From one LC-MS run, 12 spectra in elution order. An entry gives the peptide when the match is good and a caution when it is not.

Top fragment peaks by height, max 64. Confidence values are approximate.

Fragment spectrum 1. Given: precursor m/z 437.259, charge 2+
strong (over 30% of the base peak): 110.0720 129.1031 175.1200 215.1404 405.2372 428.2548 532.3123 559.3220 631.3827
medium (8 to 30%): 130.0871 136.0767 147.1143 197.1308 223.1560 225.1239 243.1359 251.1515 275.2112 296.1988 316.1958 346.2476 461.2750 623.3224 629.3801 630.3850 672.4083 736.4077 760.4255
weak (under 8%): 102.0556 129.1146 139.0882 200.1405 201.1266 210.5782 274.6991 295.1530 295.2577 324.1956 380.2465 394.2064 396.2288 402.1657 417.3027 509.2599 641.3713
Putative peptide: ELVADAKK [almost certain]
Molecular formula: C38H68N10O13; Explained intensity: 52%; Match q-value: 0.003; Protein: Carbamoyl phosphate synthase large chain (carB, A0A4P6HKI8)
Assigned peaks:
- 147.1143: y1
- 275.2112: y2
- 346.2476: y3
- 461.2750: y4
- 532.3123: y5
- 631.3827: y6
- 316.1958: y6^2+
- 243.1359: b2
- 129.1031: y1-18
- 130.0871: y1-17
- 225.1239: b2-18
- 324.1956: b3-18
- 102.0556: a1
- 215.1404: a2
- 428.2548: prec-18^2+
- 200.1405: internal AK

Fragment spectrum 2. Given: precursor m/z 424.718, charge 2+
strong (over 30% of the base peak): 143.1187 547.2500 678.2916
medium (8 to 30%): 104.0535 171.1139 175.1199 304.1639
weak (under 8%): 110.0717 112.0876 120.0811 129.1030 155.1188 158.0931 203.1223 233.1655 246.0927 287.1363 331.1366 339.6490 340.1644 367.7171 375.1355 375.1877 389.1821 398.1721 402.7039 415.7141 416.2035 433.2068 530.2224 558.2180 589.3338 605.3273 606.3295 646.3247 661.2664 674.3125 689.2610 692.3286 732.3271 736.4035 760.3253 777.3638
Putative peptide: none found

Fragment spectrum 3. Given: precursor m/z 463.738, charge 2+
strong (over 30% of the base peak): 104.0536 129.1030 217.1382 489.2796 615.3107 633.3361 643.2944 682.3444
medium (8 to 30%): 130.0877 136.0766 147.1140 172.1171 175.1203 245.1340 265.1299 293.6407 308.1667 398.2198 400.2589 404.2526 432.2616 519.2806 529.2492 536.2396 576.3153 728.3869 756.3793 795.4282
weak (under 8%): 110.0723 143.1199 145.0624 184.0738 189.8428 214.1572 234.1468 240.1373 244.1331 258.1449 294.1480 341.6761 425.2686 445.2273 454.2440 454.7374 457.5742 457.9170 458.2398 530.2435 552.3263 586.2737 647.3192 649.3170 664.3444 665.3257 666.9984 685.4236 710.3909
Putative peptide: MIYDKEK [highly likely]
Molecular formula: C41H67N9O13S; Explained intensity: 42%; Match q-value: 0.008; Protein: Flagellar assembly protein T C-terminal domain-containing protein (C3Y92_02575, A0A4P6HGC6)
Assigned peaks:
- 147.1140: y1
- 404.2526: y3
- 519.2806: y4
- 682.3444: y5
- 341.6761: y5^2+
- 795.4282: y6
- 398.2198: y6^2+
- 245.1340: b2
- 129.1030: y1-18
- 130.0877: y1-17
- 258.1449: y2-18
- 217.1382: a2
- 454.7374: prec-18^2+
- 536.2396: internal YDKE
- 104.0536: M immonium
- 136.0766: Y immonium

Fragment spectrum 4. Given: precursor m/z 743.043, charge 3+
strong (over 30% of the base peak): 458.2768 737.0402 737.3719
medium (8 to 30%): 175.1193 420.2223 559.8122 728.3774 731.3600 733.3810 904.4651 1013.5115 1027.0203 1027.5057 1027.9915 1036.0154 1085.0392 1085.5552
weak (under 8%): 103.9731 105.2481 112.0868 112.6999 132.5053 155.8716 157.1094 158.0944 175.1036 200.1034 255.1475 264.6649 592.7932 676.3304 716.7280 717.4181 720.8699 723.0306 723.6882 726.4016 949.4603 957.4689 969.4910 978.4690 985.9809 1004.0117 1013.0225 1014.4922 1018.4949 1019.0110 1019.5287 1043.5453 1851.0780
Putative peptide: not identified

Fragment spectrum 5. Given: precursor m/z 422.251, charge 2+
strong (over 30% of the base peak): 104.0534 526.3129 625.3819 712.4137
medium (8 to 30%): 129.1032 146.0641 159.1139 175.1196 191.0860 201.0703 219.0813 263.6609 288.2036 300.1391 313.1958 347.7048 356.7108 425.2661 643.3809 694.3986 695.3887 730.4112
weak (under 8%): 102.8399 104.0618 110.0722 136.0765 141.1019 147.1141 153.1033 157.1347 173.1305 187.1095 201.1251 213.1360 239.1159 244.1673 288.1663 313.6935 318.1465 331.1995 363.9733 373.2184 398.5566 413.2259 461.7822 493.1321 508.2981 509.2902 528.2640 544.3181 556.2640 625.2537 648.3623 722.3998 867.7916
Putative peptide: LSVNVSPK [highly likely]
Molecular formula: C37H66N10O12; Explained intensity: 12%; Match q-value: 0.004; Protein: PTS lactose transporter subunit IIC (C3Y92_14405, A0A4P6HQC6)
Assigned peaks:
- 147.1141: y1
- 244.1673: y2
- 331.1995: y3
- 544.3181: y5
- 643.3809: y6
- 730.4112: y7
- 201.1251: b2
- 129.1032: y1-18
- 173.1305: a2

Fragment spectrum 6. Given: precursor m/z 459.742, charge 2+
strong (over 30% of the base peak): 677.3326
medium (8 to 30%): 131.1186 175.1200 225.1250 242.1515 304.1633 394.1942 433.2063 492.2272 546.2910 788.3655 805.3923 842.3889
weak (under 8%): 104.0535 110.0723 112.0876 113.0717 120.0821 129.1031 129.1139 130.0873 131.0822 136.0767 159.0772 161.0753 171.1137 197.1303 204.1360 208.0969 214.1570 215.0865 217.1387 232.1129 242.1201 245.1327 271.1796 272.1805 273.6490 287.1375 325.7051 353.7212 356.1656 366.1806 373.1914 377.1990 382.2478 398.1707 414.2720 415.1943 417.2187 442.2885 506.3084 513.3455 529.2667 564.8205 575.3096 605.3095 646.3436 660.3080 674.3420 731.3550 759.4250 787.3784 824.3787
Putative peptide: LQMLEER [highly likely]
Molecular formula: C38H67N11O13S; Explained intensity: 68%; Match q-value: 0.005; Protein: Mobilization protein (C3Y92_20595, A0A4P6HVX8)
Assigned peaks:
- 175.1200: y1
- 304.1633: y2
- 433.2063: y3
- 546.2910: y4
- 273.6490: y4^2+
- 677.3326: y5
- 805.3923: y6
- 242.1515: b2
- 373.1914: b3
- 287.1375: y2-17
- 415.1943: y3-18
- 529.2667: y4-17
- 660.3080: y5-17
- 787.3784: y6-18
- 788.3655: y6-17
- 394.1942: y6-18^2+
- 225.1250: b2-17
- 356.1656: b3-17
- 214.1570: a2
- 217.1387: internal ML-28
- 245.1327: internal ML
- 104.0535: M immonium
- 112.0876: R-17 immonium
- 129.1139: R immonium

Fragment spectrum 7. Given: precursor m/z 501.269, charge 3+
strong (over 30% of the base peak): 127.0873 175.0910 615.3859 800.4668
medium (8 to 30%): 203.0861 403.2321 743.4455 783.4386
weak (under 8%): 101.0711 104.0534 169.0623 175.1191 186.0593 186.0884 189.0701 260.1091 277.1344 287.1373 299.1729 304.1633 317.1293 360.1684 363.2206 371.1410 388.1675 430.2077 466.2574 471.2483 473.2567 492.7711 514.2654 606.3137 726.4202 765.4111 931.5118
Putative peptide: no peptide assigned
A peptide near this m/z would explain some peaks: AMGQLVVER [z=2] - y1 175.1191, b2 203.0861, y2 304.1633, b4 388.1675, y3 403.2321, y5 615.3859, y6 743.4455, y7 800.4668

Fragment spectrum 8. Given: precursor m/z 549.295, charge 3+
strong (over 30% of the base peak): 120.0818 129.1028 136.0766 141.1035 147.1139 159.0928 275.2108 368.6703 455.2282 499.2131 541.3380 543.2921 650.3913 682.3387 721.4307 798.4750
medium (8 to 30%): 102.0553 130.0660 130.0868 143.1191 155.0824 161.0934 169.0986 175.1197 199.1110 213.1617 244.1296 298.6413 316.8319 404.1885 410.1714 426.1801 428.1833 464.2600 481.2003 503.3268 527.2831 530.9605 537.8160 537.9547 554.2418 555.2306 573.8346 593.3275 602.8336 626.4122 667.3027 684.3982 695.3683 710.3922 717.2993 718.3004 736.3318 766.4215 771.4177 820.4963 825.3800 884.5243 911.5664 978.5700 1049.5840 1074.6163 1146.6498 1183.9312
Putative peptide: QGAWEYIEKPPTVK [highly likely]
Molecular formula: C77H116N18O22; Explained intensity: 33%; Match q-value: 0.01; Protein: Fis family transcriptional regulator (C3Y92_17240, A0A4V0YR81)
Assigned peaks:
- 147.1139: y1
- 541.3380: y5
- 798.4750: y7
- 911.5664: y8
- 1074.6163: y9
- 537.8160: y9^2+
- 695.3683: y11^2+
- 129.1028: y1-18
- 130.0868: y1-17
- 593.3275: y10-18^2+
- 426.1801: b4-17
- 554.2418: b5-18
- 555.2306: b5-17
- 717.2993: b6-18
- 543.2921: prec-18^3+
- 102.0553: E immonium
- 136.0766: Y immonium
- 159.0928: W immonium

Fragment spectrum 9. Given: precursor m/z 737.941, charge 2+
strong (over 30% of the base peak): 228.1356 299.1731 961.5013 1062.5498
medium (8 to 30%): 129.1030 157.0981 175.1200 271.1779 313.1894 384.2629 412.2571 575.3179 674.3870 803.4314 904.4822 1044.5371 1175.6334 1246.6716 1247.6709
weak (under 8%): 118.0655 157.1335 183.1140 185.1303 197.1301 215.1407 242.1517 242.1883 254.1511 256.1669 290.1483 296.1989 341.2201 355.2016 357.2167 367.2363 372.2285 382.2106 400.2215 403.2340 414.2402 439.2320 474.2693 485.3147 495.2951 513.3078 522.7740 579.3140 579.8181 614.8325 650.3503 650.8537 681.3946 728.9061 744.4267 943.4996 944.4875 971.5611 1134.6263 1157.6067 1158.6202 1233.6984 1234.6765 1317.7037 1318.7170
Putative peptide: IKVYNIDAVAIGAK [about even]
Assigned peaks:
- 744.4267: y8
- 971.5611: y10
- 1134.6263: y11
- 1233.6984: y12
- 681.3946: y13^2+
- 242.1883: b2
- 129.1030: y1-18
Another precursor seems to contribute: GVAALTGTEVTAIDR [z=2] - b2 157.0981, y1 175.1200, b3 228.1356, y2 290.1483, b4 299.1731, y3 403.2340, b5 412.2571, y4 474.2693, b6 513.3078, y5 575.3179, y6 674.3870, y7 803.4314, y8 904.4822, y9 961.5013, y10 1062.5498, y11 1175.6334, y12 1246.6716, y13 1317.7037

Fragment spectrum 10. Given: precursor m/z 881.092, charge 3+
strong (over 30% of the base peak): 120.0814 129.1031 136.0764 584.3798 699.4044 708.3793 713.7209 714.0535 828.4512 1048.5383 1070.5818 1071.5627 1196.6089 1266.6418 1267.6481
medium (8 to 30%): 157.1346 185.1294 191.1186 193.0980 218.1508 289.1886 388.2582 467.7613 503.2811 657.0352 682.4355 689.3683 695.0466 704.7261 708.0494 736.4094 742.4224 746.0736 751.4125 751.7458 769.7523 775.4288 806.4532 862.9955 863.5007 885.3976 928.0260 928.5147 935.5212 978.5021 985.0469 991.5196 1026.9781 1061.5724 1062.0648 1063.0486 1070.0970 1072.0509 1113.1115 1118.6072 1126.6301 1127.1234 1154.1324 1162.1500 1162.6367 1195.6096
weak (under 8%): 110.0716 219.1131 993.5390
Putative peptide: AKELFPWPTEPYNEEHPKAPSSS [less likely]
Assigned peaks:
- 885.3976: y16^2+
- 1026.9781: y18^2+
- 1070.5818: b9
- 110.0716: H immonium
- 120.0814: F immonium
- 136.0764: Y immonium
Another precursor seems to contribute: LAVKNGVHDALKDHLIENNGIAFGYEDPVVAAK [z=4] - b2 185.1294, y2 218.1508, y3 289.1886, y4 388.2582, y6 584.3798, y7 699.4044, y8 828.4512, y12 1266.6418

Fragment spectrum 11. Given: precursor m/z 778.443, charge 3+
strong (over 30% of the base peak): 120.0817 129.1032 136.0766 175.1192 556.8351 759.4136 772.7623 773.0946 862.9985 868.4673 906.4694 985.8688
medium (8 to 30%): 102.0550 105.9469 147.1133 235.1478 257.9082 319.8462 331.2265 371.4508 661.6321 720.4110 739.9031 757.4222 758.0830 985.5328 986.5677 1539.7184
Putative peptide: no peptide assigned

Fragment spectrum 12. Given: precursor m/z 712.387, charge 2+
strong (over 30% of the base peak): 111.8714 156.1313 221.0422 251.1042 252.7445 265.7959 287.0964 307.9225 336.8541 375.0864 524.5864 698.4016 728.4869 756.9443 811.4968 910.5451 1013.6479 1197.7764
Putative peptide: no peptide assigned

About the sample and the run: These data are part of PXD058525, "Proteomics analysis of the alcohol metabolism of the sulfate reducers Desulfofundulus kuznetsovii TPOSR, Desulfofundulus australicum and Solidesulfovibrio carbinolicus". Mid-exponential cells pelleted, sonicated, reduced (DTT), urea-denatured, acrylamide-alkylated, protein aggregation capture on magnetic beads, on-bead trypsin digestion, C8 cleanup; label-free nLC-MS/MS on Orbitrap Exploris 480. Recorded for this sample: material: cells; genotype: wild type; treatment: electron donor: ethanol; dose: 20 mM; medium: sulfate basal medium with cobalt and vitamin B12; time: mid-exponential phase. Digestion: trypsin. Instrument: Orbitrap Exploris 480 (fragmentation by HCD).